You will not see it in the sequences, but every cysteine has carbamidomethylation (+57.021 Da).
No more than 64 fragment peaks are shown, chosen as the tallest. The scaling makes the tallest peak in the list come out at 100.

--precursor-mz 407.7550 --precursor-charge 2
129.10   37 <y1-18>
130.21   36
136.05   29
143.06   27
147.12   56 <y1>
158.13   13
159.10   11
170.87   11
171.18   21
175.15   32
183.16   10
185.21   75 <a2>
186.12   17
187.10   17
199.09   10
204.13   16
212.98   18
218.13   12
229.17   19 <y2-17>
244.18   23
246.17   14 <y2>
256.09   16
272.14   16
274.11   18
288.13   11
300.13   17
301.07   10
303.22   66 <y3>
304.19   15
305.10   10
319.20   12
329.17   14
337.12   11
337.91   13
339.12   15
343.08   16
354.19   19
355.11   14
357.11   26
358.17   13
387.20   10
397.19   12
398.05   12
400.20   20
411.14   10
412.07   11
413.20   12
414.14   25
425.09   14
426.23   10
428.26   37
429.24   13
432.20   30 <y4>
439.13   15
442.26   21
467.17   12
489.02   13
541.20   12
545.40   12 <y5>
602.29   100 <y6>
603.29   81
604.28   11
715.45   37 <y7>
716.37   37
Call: VLGIEGVK
Reliability: almost certain, 99%
Lower-ranked matches: none found
Matched intensity: 32%
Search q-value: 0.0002
Measured neutral mass: 813.495 Da

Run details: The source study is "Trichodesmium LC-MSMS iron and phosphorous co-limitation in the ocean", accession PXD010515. The specimen is from Trichodesmium erythraeum IMS101. The protease used was trypsin. Tandem mass spectra were obtained on Orbitrap Fusion. Fragment masses are of low resolution, good to about 0.5 m/z.